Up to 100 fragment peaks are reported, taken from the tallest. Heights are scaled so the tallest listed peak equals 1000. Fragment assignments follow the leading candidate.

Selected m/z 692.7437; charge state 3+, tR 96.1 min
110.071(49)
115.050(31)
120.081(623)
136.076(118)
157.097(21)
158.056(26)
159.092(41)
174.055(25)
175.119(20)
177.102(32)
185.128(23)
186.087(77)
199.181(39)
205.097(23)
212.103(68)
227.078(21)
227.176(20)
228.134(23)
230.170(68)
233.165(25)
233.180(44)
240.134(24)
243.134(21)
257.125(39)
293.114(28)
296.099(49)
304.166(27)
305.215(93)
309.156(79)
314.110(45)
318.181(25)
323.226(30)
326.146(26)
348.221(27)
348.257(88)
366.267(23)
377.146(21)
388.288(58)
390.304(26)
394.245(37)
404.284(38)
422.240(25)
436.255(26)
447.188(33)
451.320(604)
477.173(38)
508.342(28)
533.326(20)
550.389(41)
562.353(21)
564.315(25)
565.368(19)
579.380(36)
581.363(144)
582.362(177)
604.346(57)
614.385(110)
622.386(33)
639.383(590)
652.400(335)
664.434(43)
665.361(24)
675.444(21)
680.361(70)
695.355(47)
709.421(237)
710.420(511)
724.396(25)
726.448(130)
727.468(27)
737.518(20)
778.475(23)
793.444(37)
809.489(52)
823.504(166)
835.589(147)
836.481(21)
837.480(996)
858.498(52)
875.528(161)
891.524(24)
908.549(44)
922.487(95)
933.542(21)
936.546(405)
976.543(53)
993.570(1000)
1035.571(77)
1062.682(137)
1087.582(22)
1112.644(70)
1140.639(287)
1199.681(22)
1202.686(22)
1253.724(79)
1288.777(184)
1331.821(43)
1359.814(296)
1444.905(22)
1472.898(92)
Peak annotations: 120.081 (Imm-F), 136.076 (Imm-Y), 157.097 (int(VG)), 177.102 (int(GF-CO)), 185.128 (int(IA)), 186.087 (int(GQ)), 199.181 (int(LI-CO)), 205.097 (int(GF)), 227.176 (int(LI)), 228.134 (int(QV)), 257.125 (int(AGQ)), 304.166 (int(VGF)), 305.215 (whole tag), 318.181 (int(GFL)), 390.304 (a1+), 451.320 (y1+), 581.363 (b2+), 582.362 (y2+), 639.383 (y3+), 652.400 (b3+), 709.421 (b4+), 710.420 (y4+), 809.489 (a5+), 823.504 (y5+), 837.480 (b5+), 908.549 (a6+), 936.546 (b6+), 976.543 (b7-NH3+), 993.570 (b7+), 1112.644 (a8+), 1140.639 (b8+), 1253.724 (b9+)
Sequences that fit:
1. [TMTpro]-LYAGQVGFLIAGMK[TMTpro], very strong
PTMs: a TMTpro tag on the N-terminus and a TMTpro tag on K14 | Theoretical neutral mass: 2075.2098 Da | Explained intensity: 67% | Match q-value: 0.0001 | Protein match: Similar to expressed sequence AA407526 isoform a (Predicted) (Guf1, A6JD91) | Residues: 303-316 | Protein's organism: Rattus norvegicus | Precursor neutral mass: 2075.209 Da | Order not shown by the fragments: L1-Y2
Likely co-fragmented peptide: [TMTpro]-MMQINLTGFLNGK[TMTpro] (3+), giving 508.342 (y2+), 622.386 (y3+), 695.355 (b3+), 922.487 (b5+), 1035.571 (b6+)

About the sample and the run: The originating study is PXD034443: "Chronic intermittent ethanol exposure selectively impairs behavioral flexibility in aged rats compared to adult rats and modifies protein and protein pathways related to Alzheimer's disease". The sample was obtained from Rattus norvegicus. Experimental condition: material: hippocampus; time: aged (70 weeks old at start); tmt mix: ethanol gavage and water gavage rats; fraction: 3. Digestion was done with trypsin. Which instrument? Q Exactive HF.